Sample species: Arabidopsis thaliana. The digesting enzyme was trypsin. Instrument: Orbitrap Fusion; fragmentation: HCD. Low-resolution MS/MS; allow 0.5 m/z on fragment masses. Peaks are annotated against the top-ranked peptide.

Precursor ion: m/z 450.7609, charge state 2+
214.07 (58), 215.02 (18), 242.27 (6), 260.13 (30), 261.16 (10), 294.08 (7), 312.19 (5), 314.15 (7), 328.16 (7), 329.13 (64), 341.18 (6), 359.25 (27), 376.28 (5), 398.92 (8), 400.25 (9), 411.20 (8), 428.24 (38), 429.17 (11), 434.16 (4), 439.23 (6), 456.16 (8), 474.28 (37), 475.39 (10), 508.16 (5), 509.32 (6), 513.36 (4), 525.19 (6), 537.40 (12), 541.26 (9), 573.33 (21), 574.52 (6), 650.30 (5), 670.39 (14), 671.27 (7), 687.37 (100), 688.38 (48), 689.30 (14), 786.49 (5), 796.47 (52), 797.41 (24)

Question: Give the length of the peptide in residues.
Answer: It contains 8 residues.

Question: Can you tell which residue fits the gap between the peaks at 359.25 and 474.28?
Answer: It works out to 115.03, which fits aspartate (D) (residue mass 115.03).

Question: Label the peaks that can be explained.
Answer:
ion	m/z
y2	260.13
y3	359.25
y4	474.28
y5	573.33
y6	687.37
y7	786.49
b2	214.07
b3	328.16
y3-H2O	341.18
y4-H2O	456.16
y6-NH3	670.39
b5-NH3	525.19
y4 iso1	475.39
y5 iso1	574.52
y6-NH3 iso1	671.27
y6 iso1	688.38

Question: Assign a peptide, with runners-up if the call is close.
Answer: NVNVDVLK
Conf.: 0.99

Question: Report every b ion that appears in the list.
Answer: b2 and b3.

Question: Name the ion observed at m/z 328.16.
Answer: Assignment for m/z 328.16: b3, i.e. the first 3 residues (NVN), charge 1+.

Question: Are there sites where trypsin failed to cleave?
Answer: No.